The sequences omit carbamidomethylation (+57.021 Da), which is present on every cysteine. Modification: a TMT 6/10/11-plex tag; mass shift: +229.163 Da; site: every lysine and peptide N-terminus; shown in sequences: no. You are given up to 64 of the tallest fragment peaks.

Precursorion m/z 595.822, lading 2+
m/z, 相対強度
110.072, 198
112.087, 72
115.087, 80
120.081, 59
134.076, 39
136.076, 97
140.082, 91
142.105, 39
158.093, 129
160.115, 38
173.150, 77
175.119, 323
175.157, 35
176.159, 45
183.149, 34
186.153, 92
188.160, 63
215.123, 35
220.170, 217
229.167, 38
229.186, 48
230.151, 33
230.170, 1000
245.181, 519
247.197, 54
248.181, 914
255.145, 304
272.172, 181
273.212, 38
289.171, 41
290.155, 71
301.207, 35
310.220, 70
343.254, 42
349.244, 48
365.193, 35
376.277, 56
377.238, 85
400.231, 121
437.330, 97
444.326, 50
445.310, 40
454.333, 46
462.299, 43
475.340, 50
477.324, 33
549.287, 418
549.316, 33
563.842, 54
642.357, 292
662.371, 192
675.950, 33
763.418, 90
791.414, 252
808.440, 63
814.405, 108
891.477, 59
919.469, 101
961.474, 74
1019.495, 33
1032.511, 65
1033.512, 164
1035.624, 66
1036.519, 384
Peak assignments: 112.087 = Imm-R-NH3, 120.081 = Imm-F, 158.093 = y1-NH3, 175.119 = y1, 230.170 = intact tag, 255.145 = y2-NH3, 272.172 = y2, 349.244 = a1, 377.238 = b1, 400.231 = y3, 549.287 = b3, 642.357 = y5, 662.371 = b4, 763.418 = a5, 791.414 = b5, 814.405 = y7, 891.477 = a6, 919.469 = b6
Proposed sequence: FGDLEQPR (prob. 99%)
Chemical formula: C50[13C]4H84N13[15N]O16; Theoretical neutral mass: 1189.6294 Da; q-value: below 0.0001; Protein's organism: Synechococcus elongatus; Order not shown by the fragments: G2-D3

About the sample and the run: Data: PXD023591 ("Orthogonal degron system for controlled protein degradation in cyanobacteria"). Biological source: Synechococcus elongatus PCC 7942 = FACHB-805. Conditions of this sample: strain: PCC 7942; method: TMT labelling, nanoLC-MS/MS Q Exactive HF-X, HCD DDA; mixed conditions: uninduced, 2 h induced, 4 h induced degron system (3 replicates each). Proteins were proteolysed with trypsin.